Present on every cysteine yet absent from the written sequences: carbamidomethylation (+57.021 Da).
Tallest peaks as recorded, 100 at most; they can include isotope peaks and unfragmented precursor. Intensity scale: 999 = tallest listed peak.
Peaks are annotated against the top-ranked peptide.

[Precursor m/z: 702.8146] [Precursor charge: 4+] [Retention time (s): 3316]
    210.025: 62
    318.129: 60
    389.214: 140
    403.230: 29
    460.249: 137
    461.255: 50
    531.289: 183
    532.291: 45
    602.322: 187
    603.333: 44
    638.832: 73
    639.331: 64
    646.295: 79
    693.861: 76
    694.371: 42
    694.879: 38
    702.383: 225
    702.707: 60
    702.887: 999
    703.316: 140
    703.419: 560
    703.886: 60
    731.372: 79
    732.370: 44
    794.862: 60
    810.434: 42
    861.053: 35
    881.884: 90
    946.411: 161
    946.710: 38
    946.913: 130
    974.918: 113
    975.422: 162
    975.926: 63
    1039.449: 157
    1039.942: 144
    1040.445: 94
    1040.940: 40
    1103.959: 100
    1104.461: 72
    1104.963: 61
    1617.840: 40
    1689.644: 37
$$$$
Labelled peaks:
389.214  y5+
460.249  y6+
531.289  y7+
602.322  y8+
731.372  y9+
794.862  b13++
881.884  b15++
946.411  b16++
974.918  b17++
1039.449  b18++
1103.959  b19++
318.129  internal-TES
461.255  y6+ isotope
532.291  y7+ isotope
732.370  y9+ isotope
946.913  b16++ isotope
975.422  b17++ isotope
975.926  b17++ 2nd isotope
1039.942  b18++ isotope
1040.445  b18++ 2nd isotope
1040.940  b18++ 3rd isotope
1104.461  b19++ isotope
1104.963  b19++ 2nd isotope
Proposed peptide: LVEDERSDREETESSEGEEAAAGGGAK
Match probability: 90%
Elemental formula: C110H178N34O52 | Share of listed intensity explained: 46% | Backbone bonds with an ion: 9 of 26 | Protein: Ceramide synthase 2 (CERS2, Q96G23) | Measured neutral mass: 2807.229 Da

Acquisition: Species listed for the study: Homo sapiens and Mus musculus. Digestion enzyme: trypsin. MS/MS acquired on Q Exactive.